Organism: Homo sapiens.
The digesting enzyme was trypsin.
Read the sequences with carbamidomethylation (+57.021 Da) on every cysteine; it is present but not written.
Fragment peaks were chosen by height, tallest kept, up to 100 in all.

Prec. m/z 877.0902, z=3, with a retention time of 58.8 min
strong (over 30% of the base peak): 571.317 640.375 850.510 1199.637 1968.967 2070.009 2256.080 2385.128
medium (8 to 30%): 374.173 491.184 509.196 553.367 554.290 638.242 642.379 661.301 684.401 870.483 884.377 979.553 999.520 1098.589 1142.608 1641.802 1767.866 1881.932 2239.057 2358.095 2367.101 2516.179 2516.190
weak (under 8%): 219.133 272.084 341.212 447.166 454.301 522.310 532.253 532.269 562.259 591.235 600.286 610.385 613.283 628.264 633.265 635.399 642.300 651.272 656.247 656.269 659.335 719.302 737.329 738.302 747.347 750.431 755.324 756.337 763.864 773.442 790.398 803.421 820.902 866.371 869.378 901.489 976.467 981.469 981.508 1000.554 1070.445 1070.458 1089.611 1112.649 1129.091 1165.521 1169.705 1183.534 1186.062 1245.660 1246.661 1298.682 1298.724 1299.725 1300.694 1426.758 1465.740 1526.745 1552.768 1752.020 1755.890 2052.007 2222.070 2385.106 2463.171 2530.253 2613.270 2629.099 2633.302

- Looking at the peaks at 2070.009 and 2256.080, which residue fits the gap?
  With a residue mass of 186.079, tryptophan (W) matches the gap of 186.071.

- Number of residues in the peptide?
  A total of 21 residues.

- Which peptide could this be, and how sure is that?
  LMEWTSLQNMRETCVDLHLPR (near certain)

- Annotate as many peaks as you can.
  b3 at 374.173, int MEW at 447.166, y4 at 522.310, y5 at 635.399, b5 at 661.301, y6 at 750.431, y13++ at 820.902, y16-NH3++ at 976.467, y12 at 1526.745, y15 at 1881.932, y16 at 1968.967, y17-H2O at 2052.007, y17 at 2070.009, y18-NH3 at 2239.057, y18 at 2256.080, b19 at 2358.095, y19-H2O at 2367.101, y19 at 2385.128, y20 at 2516.179

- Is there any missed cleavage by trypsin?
  n = 1; after R11.

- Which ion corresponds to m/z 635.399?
  That's y5 at m/z 635.399, in other words the last 5 residues (LHLPR), charge 1+.